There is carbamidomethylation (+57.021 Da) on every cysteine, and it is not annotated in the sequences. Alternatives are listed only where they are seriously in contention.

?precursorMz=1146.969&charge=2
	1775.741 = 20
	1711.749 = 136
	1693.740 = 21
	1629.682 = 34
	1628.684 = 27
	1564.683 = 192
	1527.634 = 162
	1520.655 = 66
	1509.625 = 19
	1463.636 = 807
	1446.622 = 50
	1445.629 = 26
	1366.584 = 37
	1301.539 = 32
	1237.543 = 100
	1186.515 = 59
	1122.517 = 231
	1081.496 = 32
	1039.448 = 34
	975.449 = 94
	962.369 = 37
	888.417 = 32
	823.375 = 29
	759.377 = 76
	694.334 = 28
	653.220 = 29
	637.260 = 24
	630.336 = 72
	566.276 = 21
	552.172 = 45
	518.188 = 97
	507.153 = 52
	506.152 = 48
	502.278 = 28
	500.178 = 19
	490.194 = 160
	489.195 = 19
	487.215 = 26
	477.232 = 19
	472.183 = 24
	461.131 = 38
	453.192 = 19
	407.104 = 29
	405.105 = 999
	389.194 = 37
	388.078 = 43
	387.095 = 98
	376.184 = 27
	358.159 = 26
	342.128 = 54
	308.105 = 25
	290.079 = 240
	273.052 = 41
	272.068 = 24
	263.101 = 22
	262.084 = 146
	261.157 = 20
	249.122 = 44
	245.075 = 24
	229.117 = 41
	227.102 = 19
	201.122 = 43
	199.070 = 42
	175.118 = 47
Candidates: {"CEDIFTPEDFSEEQLM[+15.9949]MR": "tentative, 50%", "CEDIFTPEDFSEEQLMM[+15.9949]R": "tentative, 45%"}
Precursor neutral mass: 2291.923 Da
Explained peaks (top candidate):
- y1, 175.118
- y3, 453.192
- y4, 566.276
- y5, 694.334
- y6, 823.375
- y8, 1039.448
- y9, 1186.515
- y10, 1301.539
- y12, 1527.634
- y13, 1628.684
- y14, 1775.741
- b2, 290.079
- b3, 405.105
- b4, 518.188
- y3-64, 389.194
- y4-64, 502.278
- y5-64, 630.336
- y6-64, 759.377
- y7-64, 888.417
- y8-64, 975.449
- y9-64, 1122.517
- y10-64, 1237.543
- y11-64, 1366.584
- y12-64, 1463.636
- y12-18, 1509.625
- y13-64, 1564.683
- y14-64, 1711.749
- b2-18, 272.068
- b3-18, 387.095
- b4-18, 500.178
- a2, 262.084
- a4, 490.194
- int(DI-28), 201.122
- int(PE), 227.102
- int(DI), 229.117
- int(ED), 245.075
- int(FT), 249.122
- int(IF), 261.157
- int(DF), 263.101
- int(PED), 342.128
- int(EDI), 358.159
- int(DIF), 376.184
- int(DIFT), 477.232
- int(PEDF), 489.195
- y13 iso1, 1629.682

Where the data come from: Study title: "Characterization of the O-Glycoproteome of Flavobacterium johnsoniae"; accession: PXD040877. The analysed material came from Flavobacterium johnsoniae UW101. Sample conditions: strain: UW101; material: soluble fraction; extract: SDS-PAGE gel bands, trypsin digest. The peptides result from digestion with trypsin. Tandem mass spectra were obtained on Orbitrap Fusion Lumos.